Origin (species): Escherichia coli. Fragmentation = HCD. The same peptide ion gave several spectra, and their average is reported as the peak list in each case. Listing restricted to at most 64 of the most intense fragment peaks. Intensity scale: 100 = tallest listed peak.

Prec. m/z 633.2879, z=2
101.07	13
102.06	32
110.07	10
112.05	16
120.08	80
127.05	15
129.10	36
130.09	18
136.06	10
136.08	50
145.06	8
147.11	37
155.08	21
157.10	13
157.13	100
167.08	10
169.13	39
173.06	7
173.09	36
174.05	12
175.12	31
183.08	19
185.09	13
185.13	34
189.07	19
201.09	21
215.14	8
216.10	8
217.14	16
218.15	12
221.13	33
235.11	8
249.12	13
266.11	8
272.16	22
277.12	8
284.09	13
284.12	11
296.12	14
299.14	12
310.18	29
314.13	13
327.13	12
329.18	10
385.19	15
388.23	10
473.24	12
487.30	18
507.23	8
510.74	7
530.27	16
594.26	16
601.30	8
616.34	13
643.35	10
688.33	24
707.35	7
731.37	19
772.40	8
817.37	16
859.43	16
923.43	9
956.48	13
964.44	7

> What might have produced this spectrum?
* EATFD(+14.02)SGAYYK	very high

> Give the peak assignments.
| m/z | ion |
|---|---|
| 102.06 | a1 |
| 120.08 | immonium F |
| 129.10 | y1-H2O |
| 130.09 | y1-NH3 |
| 136.08 | immonium Y |
| 147.11 | y1 |
| 173.09 | a2 |
| 183.08 | b2-H2O |
| 201.09 | b2 |
| 216.10 | internal-SGA |
| 284.12 | b3-H2O |
| 310.18 | y2 |
| 473.24 | y3 |
| 601.30 | y5 |
| 688.33 | y6 |
| 817.37 | y7 |
| 964.44 | y8 |

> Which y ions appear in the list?
y1, y2, y3, y5, y6, y7 and y8.

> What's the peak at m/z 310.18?
m/z 310.18: y2, the last 2 residues (YK), charge 1+.

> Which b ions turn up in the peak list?
b2.